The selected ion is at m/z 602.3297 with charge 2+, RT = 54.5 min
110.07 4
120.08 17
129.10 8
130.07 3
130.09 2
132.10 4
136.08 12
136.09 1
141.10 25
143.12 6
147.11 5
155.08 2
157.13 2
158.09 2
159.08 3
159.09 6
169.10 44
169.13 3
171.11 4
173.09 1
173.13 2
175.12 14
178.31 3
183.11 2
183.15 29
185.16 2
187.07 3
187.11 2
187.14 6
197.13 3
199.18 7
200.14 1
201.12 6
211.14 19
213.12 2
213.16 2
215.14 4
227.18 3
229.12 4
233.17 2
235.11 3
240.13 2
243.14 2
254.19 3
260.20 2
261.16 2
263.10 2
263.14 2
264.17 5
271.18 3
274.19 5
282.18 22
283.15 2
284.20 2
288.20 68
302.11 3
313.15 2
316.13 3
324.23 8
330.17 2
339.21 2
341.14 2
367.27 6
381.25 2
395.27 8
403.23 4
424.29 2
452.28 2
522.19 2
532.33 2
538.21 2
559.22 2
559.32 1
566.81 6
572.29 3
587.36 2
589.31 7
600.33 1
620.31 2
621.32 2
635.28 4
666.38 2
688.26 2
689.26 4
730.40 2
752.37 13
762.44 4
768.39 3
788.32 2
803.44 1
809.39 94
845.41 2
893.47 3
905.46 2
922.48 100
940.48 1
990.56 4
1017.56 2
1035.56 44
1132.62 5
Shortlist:
1) APILGYWDIR (0.99)
Chemical formula: C58H86N14O14; Matched intensity: 78%; Bond coverage: 9 of 9; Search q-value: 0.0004; Measured neutral mass: 1202.645 Da; Order taken from the database: none
Labelled peaks: {"922.48": "y7", "809.39": "y6", "288.20": "y2", "169.10": "b2", "1035.56": "y8", "183.15": "internal PI-CO", "141.10": "a2", "282.18": "b3", "211.14": "internal PI", "175.12": "y1", "752.37": "y5", "136.08": "imm. Y", "324.23": "internal PIL", "395.27": "b4", "589.31": "y4", "199.18": "internal IL-CO", "566.81": "y9²⁺", "367.27": "a4", "201.12": "internal DI-CO", "143.12": "internal LG-CO", "159.09": "imm. W", "264.17": "b3-H2O", "1132.62": "y9", "171.11": "internal LG", "403.23": "y3", "229.12": "internal DI", "271.18": "y2-NH3", "572.29": "y4-NH3", "302.11": "internal WD", "227.18": "internal IL", "254.19": "a3", "452.28": "b5", "522.19": "internal GYWD", "381.25": "internal PILG", "1017.56": "y8-H2O", "158.09": "y1-NH3", "284.20": "internal ILG", "424.29": "a5"}

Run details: Protease for the digest: trypsin. These spectra were measured on Orbitrap Fusion Lumos.